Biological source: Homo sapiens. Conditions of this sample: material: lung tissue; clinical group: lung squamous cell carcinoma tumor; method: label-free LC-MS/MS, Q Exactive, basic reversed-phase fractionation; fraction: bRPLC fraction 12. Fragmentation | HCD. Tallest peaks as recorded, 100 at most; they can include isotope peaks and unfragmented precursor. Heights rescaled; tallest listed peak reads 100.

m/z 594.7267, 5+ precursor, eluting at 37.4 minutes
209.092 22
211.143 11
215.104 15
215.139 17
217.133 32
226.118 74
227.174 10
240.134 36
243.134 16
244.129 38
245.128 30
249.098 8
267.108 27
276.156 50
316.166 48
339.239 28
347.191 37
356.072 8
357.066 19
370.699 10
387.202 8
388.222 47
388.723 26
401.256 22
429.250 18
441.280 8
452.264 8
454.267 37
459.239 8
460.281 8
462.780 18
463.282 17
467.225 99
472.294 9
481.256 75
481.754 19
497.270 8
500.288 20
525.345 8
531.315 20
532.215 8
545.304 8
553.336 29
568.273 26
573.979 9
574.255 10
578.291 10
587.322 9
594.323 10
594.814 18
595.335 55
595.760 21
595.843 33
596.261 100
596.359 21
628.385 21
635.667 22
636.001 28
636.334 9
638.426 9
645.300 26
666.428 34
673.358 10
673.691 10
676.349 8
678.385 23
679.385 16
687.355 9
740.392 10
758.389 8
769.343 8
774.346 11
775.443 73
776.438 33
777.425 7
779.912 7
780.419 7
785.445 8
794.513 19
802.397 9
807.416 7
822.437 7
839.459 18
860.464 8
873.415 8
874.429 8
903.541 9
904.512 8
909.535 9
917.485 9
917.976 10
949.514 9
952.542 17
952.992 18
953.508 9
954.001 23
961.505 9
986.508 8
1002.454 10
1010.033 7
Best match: [Carbamyl]-DKPLKDVIIADC[Carbamidomethyl]GKIEVEKPFAIAKE (prob. 0.98)
Modified residues: carbamylation on the N-terminus and carbamidomethylation on C12; Molecular formula: C133H221N33O41S; Matched intensity: 37%; Bond coverage: 13 of 25; Protein: Peptidyl-prolyl cis-trans isomerase B (PPIB, P23284); Protein positions: 191-216; Protein's organism: Homo sapiens
Peak identities: 276.156: y2, 347.191: y3, 460.281: y4, 531.315: y5, 678.385: y6, 775.443: y7, 388.222: y7++, 903.541: y8, 452.264: y8++, 917.485: y16++, 952.992: y17++, 635.667: y17+++, 673.358: y18+++, 497.270: b4, 740.392: b6, 370.699: b6++, 839.459: b7, 952.542: b8, 240.134: b4-H2O++, 822.437: b7-NH3, 316.166: int(PFA), 339.239: int(KPL), 429.250: int(PFAI), 454.267: int(PLKD), 459.239: int(C[Carbamidomethyl]GKI), 500.288: int(PFAIA), 553.336: int(PLKDV), 628.385: int(PFAIAK), 388.723: y7++ isotope, 636.001: y17+++ isotope, 636.334: y17+++ 2nd isotope, 673.691: y18+++ isotope, 679.385: y6 isotope